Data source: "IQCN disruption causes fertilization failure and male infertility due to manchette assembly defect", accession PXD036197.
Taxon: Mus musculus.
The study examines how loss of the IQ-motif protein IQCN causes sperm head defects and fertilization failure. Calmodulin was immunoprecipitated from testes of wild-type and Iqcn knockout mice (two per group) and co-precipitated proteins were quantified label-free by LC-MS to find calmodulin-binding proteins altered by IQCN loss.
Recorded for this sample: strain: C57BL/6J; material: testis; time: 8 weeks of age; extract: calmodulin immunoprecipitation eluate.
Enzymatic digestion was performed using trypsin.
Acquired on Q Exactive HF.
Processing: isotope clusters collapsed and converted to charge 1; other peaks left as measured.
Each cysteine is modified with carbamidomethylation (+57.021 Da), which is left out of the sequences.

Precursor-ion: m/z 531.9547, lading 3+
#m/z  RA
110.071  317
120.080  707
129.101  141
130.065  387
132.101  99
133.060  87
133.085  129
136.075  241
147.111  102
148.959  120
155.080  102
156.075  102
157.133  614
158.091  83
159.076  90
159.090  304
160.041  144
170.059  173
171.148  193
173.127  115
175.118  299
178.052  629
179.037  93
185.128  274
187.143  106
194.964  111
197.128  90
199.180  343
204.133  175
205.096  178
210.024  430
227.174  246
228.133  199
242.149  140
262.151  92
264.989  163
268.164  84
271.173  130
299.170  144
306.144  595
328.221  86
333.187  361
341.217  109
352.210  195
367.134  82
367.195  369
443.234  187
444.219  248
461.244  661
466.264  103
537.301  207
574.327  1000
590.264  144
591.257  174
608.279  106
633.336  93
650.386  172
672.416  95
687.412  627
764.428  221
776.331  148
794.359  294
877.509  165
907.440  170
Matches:
  QIHNDWLLLQASR	0.99
Modified residues: none; Molecular formula: C71H112N22O20; Precursor error: -0.0 ppm; Bonds covered: 9 of 12; Measured neutral mass: 1592.842 Da; Peptide ends: one end was not made by the enzyme
Explained peaks: {"y1": 175.118, "y2": 262.151, "y3": 333.187, "y4": 461.244, "y5": 574.327, "y6": 687.412, "b2": 242.149, "b5": 608.279, "b6": 794.359, "b7": 907.440, "y1-NH3": 158.091, "y4-H2O": 443.234, "y4-NH3": 444.219, "b5-H2O": 590.264, "b5-NH3": 591.257, "int(HND)": 367.134, "H immonium": 110.071, "W immonium": 159.090}